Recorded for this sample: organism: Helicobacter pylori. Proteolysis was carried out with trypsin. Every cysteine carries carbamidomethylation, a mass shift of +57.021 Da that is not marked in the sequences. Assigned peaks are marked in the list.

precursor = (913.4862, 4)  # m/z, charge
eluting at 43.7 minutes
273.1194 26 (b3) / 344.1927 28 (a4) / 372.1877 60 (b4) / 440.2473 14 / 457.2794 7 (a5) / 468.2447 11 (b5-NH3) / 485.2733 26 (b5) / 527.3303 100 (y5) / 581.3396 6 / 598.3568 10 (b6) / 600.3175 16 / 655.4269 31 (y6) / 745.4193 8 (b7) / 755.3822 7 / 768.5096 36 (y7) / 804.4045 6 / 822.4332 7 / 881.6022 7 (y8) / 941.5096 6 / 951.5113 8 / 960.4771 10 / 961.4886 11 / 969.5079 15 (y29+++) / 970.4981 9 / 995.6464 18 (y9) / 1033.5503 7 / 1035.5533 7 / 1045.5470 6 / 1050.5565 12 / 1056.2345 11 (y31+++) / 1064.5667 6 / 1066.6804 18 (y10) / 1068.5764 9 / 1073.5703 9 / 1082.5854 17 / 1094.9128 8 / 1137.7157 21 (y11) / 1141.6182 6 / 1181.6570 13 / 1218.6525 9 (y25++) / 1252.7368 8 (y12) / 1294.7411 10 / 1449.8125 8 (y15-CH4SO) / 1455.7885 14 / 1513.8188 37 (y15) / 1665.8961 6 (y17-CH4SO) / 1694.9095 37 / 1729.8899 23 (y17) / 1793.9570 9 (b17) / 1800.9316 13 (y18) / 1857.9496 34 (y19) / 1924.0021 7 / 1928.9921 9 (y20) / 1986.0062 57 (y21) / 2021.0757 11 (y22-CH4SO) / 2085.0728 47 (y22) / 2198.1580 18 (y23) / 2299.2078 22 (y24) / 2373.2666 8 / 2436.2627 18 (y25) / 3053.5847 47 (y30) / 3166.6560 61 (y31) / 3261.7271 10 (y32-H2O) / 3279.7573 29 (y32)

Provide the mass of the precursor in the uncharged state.
The expression (m/z − 1.00728) × 4 evaluates to 3649.916 Da.

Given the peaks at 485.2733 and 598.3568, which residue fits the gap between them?
That is a gap of 113.0835, so it matches leucine or isoleucine (L/I) (residue mass 113.0841).

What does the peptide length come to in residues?
Residue count: 36.

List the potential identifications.
SANVILFIDEIHTIVGAGASEGGM[Oxidation]DAANILKPALAR
P(correct): 99%

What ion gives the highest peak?
m/z 527.3303 corresponds to y5, i.e. the last 5 residues (PALAR), charge 1+.